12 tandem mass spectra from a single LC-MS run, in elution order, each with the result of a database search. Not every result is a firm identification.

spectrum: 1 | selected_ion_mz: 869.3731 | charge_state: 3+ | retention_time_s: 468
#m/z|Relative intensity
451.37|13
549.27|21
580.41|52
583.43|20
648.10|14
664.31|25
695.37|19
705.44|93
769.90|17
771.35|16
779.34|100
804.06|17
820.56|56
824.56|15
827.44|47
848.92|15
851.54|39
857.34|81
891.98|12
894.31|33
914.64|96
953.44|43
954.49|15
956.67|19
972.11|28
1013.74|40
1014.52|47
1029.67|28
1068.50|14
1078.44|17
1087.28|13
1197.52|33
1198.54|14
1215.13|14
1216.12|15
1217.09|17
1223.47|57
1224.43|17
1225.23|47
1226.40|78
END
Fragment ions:
  451.37 y1
  580.41 y2
  695.37 y3
  824.56 y4
  953.44 y5
  1068.50 y6
  1197.52 y7
  857.34 y11 2+
  914.64 y12 2+
  972.11 y13 2+
  1029.67 y14 2+
  1087.28 y15 2+
  549.27 b2
  664.31 b3
  779.34 b4
  894.31 b5
  583.43 b7 2+
  705.44 b9 2+
  827.44 b11 2+
  891.98 b12 2+
  956.67 b13 2+
  1013.74 b14 2+
  769.90 b10 2+ or y10-H2O 2+
  954.49 y5 isotope
  1198.54 y7 isotope
Possible sequences:
1. (tmtpro)-EDDDDRDEDEDEEDEK(tmtpro): 99%
PTMs: a TMTpro tag on the N-terminus and a TMTpro tag on K16; Formula: C90[13C]14H158N22[15N]4O51; Explained intensity: 66%; Backbone bonds with an ion: 13 of 15; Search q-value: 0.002; Precursor neutral mass: 2605.097 Da

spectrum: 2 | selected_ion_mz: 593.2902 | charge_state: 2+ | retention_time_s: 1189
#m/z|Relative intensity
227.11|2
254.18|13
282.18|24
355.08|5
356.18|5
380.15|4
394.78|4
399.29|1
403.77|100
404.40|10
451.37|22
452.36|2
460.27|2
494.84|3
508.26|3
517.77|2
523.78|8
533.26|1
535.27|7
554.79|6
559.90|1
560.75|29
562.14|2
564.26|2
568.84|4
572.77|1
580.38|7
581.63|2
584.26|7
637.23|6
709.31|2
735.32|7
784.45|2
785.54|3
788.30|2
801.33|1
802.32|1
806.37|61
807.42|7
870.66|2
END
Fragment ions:
  451.37 y1
  580.38 y2
  806.37 y4
  403.77 y4 2+
  460.27 y5 2+
  380.15 b3
  735.32 b6
  394.78 y4-H2O 2+
  494.84 y6-H3PO4 2+
  282.18 b3-H3PO4
  508.26 b5-H3PO4
  637.23 b6-H3PO4
  584.26 parent-H2O 2+
  452.36 y1 isotope
  807.42 y4 isotope
Possible sequences:
1. (ac)-GS(ph)LPEEK(tmtpro): 98%
PTMs: acetylation on the N-terminus, phosphorylation on S2 and a TMTpro tag on K7; Formula: C42[13C]7H82N9[15N]2O20P; Explained intensity: 69%; Backbone bonds with an ion: 4 of 6; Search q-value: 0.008; Precursor neutral mass: 1184.566 Da

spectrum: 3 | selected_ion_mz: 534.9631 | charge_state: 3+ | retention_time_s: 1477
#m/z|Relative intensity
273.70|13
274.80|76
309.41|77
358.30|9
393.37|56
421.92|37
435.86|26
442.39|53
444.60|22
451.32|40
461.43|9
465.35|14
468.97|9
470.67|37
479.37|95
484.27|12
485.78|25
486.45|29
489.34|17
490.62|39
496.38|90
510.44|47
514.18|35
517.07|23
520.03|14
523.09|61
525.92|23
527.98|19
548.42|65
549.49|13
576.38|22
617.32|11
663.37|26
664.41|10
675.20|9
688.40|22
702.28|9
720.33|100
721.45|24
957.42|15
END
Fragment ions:
  451.32 y1
  548.42 y2
  274.80 y2 2+
  358.30 y3 2+
  442.39 y5 2+
  470.67 y6 2+
  514.18 y7 2+
  489.34 b2
  576.38 b3
  663.37 b4
  720.33 b5
  617.32 y3-H3PO4
  309.41 y3-H3PO4 2+
  688.40 y4-H3PO4
  393.37 y5-H3PO4 2+
  421.92 y6-H3PO4 2+
  465.35 y7-H3PO4 2+
  435.86 b7-H2O 2+
  479.37 b8-H3PO4 2+
  527.98 b9-H3PO4 2+
  461.43 a2
  549.49 y2 isotope
  664.41 b4 isotope
  721.45 b5 isotope
Possible sequences:
1. (tmtpro)-ALSSGPAS(ph)PK(tmtpro): 90%
PTMs: a TMTpro tag on the N-terminus, phosphorylation on S8 and a TMTpro tag on K10; Formula: C55[13C]14H118N13[15N]4O23P; Explained intensity: 67%; Backbone bonds with an ion: 7 of 9; Precursor neutral mass: 1601.867 Da

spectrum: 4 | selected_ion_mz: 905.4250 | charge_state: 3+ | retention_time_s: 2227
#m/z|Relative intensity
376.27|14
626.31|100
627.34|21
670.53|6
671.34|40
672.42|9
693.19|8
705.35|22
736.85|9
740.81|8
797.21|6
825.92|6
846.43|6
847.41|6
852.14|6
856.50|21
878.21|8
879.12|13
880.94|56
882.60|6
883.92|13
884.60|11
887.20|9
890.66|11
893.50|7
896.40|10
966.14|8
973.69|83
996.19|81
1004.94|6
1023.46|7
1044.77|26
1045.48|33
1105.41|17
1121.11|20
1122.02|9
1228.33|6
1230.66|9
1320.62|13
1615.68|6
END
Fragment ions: nothing assigned
Possible sequences: unknown
Precursor neutral mass: 2713.253 Da

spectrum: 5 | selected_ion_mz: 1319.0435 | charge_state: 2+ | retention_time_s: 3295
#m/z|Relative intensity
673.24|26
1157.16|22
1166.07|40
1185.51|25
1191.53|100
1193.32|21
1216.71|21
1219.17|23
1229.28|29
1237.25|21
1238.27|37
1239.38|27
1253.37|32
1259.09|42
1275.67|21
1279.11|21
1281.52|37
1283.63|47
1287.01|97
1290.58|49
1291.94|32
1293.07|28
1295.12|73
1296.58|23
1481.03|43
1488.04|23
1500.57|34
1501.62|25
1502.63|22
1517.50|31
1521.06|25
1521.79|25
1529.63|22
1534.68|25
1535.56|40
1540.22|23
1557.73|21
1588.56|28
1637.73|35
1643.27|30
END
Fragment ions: nothing assigned
Possible sequences: unassigned
Precursor neutral mass: 2636.072 Da

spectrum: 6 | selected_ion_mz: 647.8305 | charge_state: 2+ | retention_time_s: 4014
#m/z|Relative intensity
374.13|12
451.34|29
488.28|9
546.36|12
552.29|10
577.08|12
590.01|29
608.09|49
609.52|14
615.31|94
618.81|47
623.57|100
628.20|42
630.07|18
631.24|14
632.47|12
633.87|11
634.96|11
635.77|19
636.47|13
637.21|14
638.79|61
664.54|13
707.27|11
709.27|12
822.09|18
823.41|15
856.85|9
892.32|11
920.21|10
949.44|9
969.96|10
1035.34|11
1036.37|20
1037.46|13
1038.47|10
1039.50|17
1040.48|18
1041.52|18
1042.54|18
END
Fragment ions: nothing assigned
Possible sequences: unidentified
Precursor neutral mass: 1293.646 Da

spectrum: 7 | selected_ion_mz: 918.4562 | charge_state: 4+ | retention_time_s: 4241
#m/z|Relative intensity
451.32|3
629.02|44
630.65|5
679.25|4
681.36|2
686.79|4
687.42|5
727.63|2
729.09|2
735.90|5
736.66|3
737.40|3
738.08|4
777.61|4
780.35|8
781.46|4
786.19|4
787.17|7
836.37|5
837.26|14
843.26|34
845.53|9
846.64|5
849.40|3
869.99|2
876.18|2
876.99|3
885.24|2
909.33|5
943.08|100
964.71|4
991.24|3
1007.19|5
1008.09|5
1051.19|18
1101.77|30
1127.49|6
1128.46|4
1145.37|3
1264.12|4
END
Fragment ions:
  451.32 y1
  629.02 y14 3+
  1007.19 y15 2+
  843.26 y20 3+
  681.36 b4
  780.35 b5
  1101.77 b18 2+
  849.40 b6-H3PO4
  1127.49 b8-H2O
  845.53 b14-H3PO4 2+ or y12 2+
  781.46 b5 isotope
  1128.46 b8-H2O isotope
Possible sequences:
1. (tmtpro)-MSSAVS(ph)PTPDITSEPPGYIYSSNFHAVK(tmtpro): 75%
2. (tmtpro)-MSSAVSPT(ph)PDITSEPPGYIYSSNFHAVK(tmtpro): 15%
The fragments leave the site open.
Precursor neutral mass: 3669.796 Da

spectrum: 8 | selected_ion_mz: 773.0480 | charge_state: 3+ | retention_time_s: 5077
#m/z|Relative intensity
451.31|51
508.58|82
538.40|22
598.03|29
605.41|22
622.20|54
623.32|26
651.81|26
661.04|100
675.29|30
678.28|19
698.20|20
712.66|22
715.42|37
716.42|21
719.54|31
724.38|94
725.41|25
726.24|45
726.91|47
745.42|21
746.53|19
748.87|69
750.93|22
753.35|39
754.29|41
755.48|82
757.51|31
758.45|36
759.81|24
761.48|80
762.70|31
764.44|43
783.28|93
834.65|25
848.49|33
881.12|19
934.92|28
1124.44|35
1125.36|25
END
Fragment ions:
  451.31 y1
  753.35 y4
  1124.44 b7
  661.04 b9 2+
  726.24 b10 2+
  783.28 b11 2+
  605.41 y3-NH3
  881.12 y13-H2O 2+
  651.81 b9-H2O 2+
  848.49 b12 2+ or y5-H2O
  1125.36 b7 isotope
Possible sequences:
1. (tmtpro)-SFTS(ph)MDAPVMIMNGK(tmtpro): 60%
2. (tmtpro)-SFT(ph)SMDAPVMIMNGK(tmtpro): 15%
3. (tmtpro)-S(ph)FTSMDAPVMIMNGK(tmtpro): 10%
The fragments leave the site open.
Precursor neutral mass: 2316.122 Da

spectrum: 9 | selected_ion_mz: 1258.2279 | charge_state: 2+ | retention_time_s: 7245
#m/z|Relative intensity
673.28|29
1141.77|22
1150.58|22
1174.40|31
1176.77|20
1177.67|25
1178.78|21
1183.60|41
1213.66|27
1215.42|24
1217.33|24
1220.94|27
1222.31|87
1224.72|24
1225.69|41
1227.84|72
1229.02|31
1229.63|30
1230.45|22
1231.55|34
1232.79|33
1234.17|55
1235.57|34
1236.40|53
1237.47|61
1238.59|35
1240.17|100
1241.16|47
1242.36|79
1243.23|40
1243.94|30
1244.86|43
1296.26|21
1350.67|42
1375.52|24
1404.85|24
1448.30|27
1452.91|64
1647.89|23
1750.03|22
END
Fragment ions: nothing assigned
Possible sequences: unassigned
Precursor neutral mass: 2514.441 Da

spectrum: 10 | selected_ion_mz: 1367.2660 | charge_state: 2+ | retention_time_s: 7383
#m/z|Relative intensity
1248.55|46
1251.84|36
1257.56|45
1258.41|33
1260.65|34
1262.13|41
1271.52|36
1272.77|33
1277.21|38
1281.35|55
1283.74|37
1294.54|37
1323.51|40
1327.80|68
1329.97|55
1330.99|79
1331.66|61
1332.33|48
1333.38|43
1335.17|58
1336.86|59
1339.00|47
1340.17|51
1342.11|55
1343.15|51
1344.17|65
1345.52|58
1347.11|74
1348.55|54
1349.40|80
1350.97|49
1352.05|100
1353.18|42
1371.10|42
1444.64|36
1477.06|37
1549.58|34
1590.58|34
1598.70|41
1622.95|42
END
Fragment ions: nothing assigned
Possible sequences: no confident match
Precursor neutral mass: 2732.517 Da

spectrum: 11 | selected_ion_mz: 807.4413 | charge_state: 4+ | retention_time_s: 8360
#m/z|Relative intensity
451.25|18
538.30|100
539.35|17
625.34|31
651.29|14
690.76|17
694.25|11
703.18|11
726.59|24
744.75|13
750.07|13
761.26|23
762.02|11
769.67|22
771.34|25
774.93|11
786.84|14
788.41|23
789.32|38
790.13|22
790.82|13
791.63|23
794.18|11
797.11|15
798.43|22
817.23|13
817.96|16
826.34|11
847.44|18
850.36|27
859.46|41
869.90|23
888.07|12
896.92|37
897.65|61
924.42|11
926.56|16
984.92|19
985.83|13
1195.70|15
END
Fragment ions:
  451.25 y1
  538.30 y2
  651.29 y3
  788.41 y10 2+
  924.42 y13 2+
  726.59 b11 2+
  826.34 b13 2+
  869.90 b14 2+
  1195.70 b19 2+
  539.35 y2 isotope
Possible sequences:
1. (tmtpro)-YSVWIGGSILASLSTFQQM(ox)WISK(tmtpro): 90%
PTMs: a TMTpro tag on the N-terminus, oxidation on M19 and a TMTpro tag on K23; Formula: C138[13C]14H234N30[15N]4O40S; Explained intensity: 29%; Backbone bonds with an ion: 8 of 22; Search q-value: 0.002; Precursor neutral mass: 3225.736 Da

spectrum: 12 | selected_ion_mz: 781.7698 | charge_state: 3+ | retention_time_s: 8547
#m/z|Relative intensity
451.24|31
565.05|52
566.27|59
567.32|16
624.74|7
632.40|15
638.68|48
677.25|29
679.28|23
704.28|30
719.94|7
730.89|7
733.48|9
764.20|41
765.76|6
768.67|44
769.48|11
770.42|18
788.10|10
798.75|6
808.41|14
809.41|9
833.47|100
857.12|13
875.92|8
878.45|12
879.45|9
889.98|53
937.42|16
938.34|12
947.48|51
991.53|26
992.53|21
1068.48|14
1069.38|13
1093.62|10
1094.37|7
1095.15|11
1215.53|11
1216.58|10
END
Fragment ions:
  451.24 y1
  566.27 y2
  679.28 y3
  808.41 y4
  937.42 y5
  1068.48 y6
  1215.53 y7
  677.25 y8 2+
  733.48 y9 2+
  632.40 b3
  878.45 b5
  991.53 b6
  565.05 b7 2+
  638.68 b8 2+
  704.28 b9 2+
  768.67 b10 2+
  889.98 b12 2+
  947.48 b13 2+
  567.32 y2 isotope
  809.41 y4 isotope
  879.45 b5 isotope
  1216.58 y7 isotope
Possible sequences:
1. (tmtpro)-LVDFVIHFMEEIDK(tmtpro): 99%
PTMs: a TMTpro tag on the N-terminus and a TMTpro tag on K14; Formula: C97[13C]14H173N19[15N]4O29S; Explained intensity: 65%; Backbone bonds with an ion: 10 of 13; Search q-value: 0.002; Precursor neutral mass: 2342.288 Da

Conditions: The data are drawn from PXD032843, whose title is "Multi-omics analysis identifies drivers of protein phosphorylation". This one is from Mus musculus. Conditions of this sample: strain: Collaborative Cross strains (mixed in multiplex); material: kidney; treatment: fasted 6 hours; extract: Fe-NTA phosphopeptide enrichment; multiplexed samples: male and female mice of 58 Collaborative Cross strains plus pooled reference. The protease used was Lys-C. Note that fragmentation was by CID. Expect fragment mass errors of up to 0.5 m/z.